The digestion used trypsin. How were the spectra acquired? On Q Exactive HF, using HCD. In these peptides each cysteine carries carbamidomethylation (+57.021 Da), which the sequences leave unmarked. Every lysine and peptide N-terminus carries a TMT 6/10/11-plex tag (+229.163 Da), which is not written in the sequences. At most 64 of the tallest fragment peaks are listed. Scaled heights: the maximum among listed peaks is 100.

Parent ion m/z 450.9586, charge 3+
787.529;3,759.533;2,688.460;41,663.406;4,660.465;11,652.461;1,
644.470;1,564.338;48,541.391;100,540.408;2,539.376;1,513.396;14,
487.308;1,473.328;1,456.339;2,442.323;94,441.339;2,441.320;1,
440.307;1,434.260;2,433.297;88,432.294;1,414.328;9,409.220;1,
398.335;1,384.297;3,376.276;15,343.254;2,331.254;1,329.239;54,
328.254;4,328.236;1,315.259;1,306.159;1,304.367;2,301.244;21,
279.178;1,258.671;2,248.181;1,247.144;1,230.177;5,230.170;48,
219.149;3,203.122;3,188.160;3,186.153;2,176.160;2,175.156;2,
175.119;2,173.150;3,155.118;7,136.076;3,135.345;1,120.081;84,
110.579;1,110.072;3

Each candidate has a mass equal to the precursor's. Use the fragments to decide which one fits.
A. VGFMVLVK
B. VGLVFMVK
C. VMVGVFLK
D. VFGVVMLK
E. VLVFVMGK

Select E (VLVFVMGK).

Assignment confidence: 0.99
Matched peaks:
376.276 y1
433.297 y2
564.338 y3
663.406 y4
329.239 b1
442.323 b2
541.391 b3
688.460 b4
787.529 b5
301.244 a1
414.328 a2
513.396 a3
660.465 a4
759.533 a5
219.149 internal-VF-CO
247.144 internal-VF
120.081 imm F
230.170 cleaved tag